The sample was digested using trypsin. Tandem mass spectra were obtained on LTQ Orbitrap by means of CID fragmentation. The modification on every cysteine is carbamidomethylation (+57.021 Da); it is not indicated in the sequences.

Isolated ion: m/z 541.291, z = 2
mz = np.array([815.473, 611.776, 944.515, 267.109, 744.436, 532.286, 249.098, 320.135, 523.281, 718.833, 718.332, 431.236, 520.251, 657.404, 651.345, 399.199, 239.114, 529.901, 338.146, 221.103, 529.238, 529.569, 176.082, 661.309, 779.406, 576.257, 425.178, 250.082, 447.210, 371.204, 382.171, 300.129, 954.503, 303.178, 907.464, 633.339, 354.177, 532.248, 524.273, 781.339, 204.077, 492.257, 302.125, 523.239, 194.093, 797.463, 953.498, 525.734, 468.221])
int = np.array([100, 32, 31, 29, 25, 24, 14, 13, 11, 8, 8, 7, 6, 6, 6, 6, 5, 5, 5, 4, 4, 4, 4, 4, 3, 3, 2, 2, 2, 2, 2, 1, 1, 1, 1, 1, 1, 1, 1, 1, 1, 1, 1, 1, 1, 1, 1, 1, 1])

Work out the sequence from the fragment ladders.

Precursor neutral mass is 1080.567 Da (m/z 541.291, charge state 2+).

y ladder, read from the C-terminal end, beginning with water plus a proton (19.018):
y2 303.178: +284.160 = tentatively Q + R, order unknown
y3 431.236: +128.058 = Q
y5 657.404: +226.168 = a gap consistent with L/I + L/I
y6 744.436: +87.032 = S
y7 815.473: +71.037 = A
y8 944.515: +129.042 = E
The whole peptide (MH+) lies 137.06 above the last y ion, matching H

b series read N-terminus first; origin at a proton (1.007):
b2 267.109: +266.102 = tentatively E + H, order unknown
b3 338.146: +71.037 = A
b4 425.178: +87.032 = S
b6 651.345: +226.167 = a gap consistent with L/I + L/I
b7 779.406: +128.061 = Q
b8 907.464: +128.058 = Q
How far from the last b ion to MH+ minus water? 156.10 = R

Result: HEAS[226.167 Da]QQR, incomplete where a mass is shown.

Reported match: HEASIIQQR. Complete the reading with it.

226.167 Da is II, whose residues add up to 226.168.
The whole peptide comes to 1080.568 Da, against 1080.567 measured.

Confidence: 0.99
Interpreted peaks: 815.473 is y7+; 944.515 is y8+; 267.109 is b2+; 744.436 is y6+; 532.286 is precursor-H2O++; 249.098 is b2-H2O+; 320.135 is b3-H2O+; 431.236 is y3+; 520.251 is b5-H2O+; 657.404 is y5+; 651.345 is b6+; 239.114 is a2+; 338.146 is b3+; 779.406 is b7+; 425.178 is b4+; 303.178 is y2+; 907.464 is b8+; 633.339 is b6-H2O+; 797.463 is y7-H2O+